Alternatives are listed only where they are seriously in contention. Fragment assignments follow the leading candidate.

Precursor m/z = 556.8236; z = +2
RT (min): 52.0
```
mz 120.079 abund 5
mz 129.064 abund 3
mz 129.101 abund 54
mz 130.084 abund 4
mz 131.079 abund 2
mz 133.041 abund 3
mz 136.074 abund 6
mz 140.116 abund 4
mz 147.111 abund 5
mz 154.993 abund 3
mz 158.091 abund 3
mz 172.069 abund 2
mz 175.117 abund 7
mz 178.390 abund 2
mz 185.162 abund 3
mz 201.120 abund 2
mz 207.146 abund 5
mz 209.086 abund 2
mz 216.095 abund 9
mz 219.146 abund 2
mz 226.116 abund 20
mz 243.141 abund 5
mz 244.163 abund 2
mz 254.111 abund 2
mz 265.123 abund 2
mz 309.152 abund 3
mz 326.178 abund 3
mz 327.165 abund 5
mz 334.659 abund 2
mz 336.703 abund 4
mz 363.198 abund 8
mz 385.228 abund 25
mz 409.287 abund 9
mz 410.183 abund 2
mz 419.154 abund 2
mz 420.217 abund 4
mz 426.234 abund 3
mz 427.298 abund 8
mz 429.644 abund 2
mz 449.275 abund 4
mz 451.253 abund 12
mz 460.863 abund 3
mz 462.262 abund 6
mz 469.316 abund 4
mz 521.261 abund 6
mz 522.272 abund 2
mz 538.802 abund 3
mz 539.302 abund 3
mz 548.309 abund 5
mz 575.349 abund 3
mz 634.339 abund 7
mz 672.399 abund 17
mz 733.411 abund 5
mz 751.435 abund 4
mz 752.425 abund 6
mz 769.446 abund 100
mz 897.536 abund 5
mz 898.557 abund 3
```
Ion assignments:
mz,ion
158.091,y1-NH3+
175.117,y1+
201.120,LS internal
216.095,b2+
243.141,NK internal
326.178,b3-H2O+
327.165,b3-NH3+
336.703,y6++
385.228,y7++
449.275,y8++
462.262,y4+
521.261,b5-NH3+
548.309,prec-NH3++
575.349,y5+
672.399,y6+
751.435,y7-H2O+
752.425,y7-NH3+
769.446,y7+
897.536,y8+
Suggested sequence: TNKPPLSLSR
Confidence in the match: 0.99
Modifications: none
Elemental formula: C48H85N15O15
Monoisotopic mass: 1111.6350 Da
Matched intensity: 51%
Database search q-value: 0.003
Precursor neutral mass: 1111.633 Da

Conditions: Sample details: organism: Nicotiana benthamiana. Enzymatic digestion was performed using trypsin. For these measurements the instrument was Orbitrap Exploris 480 and fragmentation was done by HCD.